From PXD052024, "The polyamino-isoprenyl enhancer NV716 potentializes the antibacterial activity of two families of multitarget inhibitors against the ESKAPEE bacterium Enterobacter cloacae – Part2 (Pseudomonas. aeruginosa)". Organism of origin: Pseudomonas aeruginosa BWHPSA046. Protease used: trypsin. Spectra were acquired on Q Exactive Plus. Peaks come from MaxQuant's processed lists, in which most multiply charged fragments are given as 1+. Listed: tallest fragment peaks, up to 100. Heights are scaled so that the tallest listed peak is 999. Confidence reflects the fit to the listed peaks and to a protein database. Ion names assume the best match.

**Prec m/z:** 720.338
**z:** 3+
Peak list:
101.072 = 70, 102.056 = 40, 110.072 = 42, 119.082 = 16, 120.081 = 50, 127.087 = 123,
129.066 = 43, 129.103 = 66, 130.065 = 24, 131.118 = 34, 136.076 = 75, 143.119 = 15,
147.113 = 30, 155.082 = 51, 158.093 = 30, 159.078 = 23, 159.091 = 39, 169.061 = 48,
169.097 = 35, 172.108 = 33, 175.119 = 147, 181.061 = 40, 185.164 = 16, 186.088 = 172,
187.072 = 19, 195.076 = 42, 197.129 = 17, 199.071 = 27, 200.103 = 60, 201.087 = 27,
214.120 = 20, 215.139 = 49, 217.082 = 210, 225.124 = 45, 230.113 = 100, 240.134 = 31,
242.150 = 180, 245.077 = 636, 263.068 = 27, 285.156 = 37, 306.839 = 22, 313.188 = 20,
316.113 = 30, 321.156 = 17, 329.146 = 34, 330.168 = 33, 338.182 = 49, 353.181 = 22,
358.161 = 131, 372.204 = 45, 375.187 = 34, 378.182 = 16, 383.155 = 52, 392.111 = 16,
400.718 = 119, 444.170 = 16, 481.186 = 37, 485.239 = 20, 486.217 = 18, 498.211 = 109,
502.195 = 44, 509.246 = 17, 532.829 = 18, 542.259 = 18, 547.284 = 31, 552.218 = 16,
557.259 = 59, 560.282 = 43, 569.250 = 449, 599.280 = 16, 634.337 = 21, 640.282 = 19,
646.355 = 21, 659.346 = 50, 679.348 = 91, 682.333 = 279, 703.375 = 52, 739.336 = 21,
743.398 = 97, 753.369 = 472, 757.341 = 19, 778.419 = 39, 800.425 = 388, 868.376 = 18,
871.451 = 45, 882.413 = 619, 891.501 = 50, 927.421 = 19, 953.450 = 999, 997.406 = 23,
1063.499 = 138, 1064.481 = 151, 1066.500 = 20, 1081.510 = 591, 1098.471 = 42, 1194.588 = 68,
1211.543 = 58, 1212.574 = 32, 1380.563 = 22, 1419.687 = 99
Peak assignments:
* 175.12 = y1+
* 547.28 = y4+
* 646.36 = y5+
* 703.38 = y6+
* 800.43 = y7+
* 400.72 = y7++
* 186.09 = b2+
* 285.16 = b3+
* 169.06 = b2-NH3+
* 158.09 = a2+
* 101.07 = immonium Q
* 102.06 = immonium E
Best candidate: GQVGGDVNVEM[Oxidation]DAAPGVD[Carbamidomethyl]LSR
How sure: tentative
Neutral mass: 2157.992 Da